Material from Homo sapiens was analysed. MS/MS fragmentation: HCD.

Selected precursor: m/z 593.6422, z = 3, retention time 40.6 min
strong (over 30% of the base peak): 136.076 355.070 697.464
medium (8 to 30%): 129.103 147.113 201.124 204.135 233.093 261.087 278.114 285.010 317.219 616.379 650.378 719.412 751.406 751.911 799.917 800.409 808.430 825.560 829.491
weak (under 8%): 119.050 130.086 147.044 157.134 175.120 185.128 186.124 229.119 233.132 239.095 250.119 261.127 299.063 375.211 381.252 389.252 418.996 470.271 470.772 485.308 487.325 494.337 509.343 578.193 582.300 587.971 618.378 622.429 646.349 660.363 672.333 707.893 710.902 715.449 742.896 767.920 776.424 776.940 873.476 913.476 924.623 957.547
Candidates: {"YNSDNNM[Oxidation]VKPLGLLGK": "99%"}
Chemical formula: C77H127N21O25S
Theoretical neutral mass: 1777.9033 Da
Share of listed intensity explained: 59%
Bond coverage: 11 of 15
Protein's organism: Homo sapiens
Peak identities: Imm-Y (136.08), y7+ (697.46), y14++ 13C (751.91), y14++ (751.41), y2+ (204.14), y1-H2O+ (129.10), b2+ (278.11), y15-NH3++ (799.92), y15++ (808.43), y14-CH4SO++ (719.41), y3+ (317.22), b2-NH3+ (261.09), y8+ (825.56), y12++ (650.38), y1+ (147.11), y9+ (924.62), y5+ (487.33), y13++ (707.89), y1-NH3+ (130.09), y12-CH4SO++ (618.38), a2+ (250.12), int. PLGL (381.25), y14-NH3++ (742.90), y2-H2O+ (186.12), int. PLGLL (494.34), precursor-NH3+++ (587.97)